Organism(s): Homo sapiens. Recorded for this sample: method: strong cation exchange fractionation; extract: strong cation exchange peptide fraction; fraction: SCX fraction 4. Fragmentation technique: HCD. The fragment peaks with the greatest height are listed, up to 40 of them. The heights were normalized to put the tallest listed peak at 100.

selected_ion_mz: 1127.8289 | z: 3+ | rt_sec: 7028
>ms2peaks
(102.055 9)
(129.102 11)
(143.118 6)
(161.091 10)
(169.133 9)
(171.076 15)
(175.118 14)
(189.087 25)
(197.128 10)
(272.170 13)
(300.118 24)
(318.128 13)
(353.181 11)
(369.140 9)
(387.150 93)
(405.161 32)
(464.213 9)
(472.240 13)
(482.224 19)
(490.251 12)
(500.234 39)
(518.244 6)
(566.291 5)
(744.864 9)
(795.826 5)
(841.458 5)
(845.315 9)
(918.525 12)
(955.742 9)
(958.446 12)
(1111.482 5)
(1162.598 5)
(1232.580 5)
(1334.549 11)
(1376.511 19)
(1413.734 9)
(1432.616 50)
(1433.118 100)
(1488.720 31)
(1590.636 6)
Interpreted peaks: 175.118 y_1 +R, 272.170 y_2 +P, 918.525 y_7, 1162.598 y_9 +ED, 1488.720 y_12 +PND, 744.864 y_12 2+, 1111.482 y_19 2+, 1334.549 y_23 2+, 1432.616 y_25 2+ +PV, 189.087 b_2 +ST, 318.128 b_3 +E, 405.161 b_4 +S, 518.244 b_5 +I, 171.076 b_2-H2O, 300.118 b_3-H2O, 387.150 b_4-H2O, 500.234 b_5-H2O, 161.091 a_2, 490.251 a_5, 169.133 int(PV-CO), 197.128 int(PV), 102.055 E immonium, 1433.118 y_25 2+ M+1
Candidate sequences:
1. STESIPVSDEDSDAMVDDPNDEDFVPFRPR - strong, 90%
PTMs: none | Elemental formula: C142H213N37O57S | Monoisotopic mass: 3380.4627 Da | Cleavages seen: 11 of 29 | Source protein: Zinc finger MYM-type protein 3 (ZMYM3, Q14202)